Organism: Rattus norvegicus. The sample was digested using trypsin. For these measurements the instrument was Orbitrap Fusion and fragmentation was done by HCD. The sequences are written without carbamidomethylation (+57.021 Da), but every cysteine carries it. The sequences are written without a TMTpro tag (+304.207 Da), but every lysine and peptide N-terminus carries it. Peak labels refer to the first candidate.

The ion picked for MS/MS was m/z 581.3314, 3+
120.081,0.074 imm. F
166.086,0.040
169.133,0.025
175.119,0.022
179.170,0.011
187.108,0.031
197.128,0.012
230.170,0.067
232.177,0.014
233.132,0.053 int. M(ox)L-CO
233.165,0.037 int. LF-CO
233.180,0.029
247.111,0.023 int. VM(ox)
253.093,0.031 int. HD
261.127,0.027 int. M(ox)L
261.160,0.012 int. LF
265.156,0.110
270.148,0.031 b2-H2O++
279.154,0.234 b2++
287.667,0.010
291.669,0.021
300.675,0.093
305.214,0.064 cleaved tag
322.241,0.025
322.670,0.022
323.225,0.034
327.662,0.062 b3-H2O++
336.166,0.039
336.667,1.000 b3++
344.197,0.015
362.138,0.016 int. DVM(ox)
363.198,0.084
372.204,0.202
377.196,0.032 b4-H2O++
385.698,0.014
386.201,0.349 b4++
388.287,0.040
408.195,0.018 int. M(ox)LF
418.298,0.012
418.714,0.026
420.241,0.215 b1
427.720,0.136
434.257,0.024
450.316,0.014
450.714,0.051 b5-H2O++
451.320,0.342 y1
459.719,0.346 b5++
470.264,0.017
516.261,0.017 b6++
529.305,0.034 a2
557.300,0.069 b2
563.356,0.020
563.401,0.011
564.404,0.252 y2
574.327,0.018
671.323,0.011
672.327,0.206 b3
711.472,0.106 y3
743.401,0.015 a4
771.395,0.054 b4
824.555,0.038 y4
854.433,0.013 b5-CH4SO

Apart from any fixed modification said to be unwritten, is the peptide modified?
Yes. On the peptide: oxidation on M5.

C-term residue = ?
K (lysine).

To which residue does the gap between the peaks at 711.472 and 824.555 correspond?
Gap 113.083: leucine or isoleucine (L/I), residue mass 113.084.

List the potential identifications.
DHDVM(ox)LFLK
Match confidence: 0.99
Other possibilities: none in contention

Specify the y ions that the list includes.
y1, y2, y3 and y4.

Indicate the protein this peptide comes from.
Ubiquitin carboxyl-terminal hydrolase 7 (Usp7, Q4VSI4), residues 683 to 691.

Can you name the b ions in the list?
b1, b2, b3, b4, b5 and b6.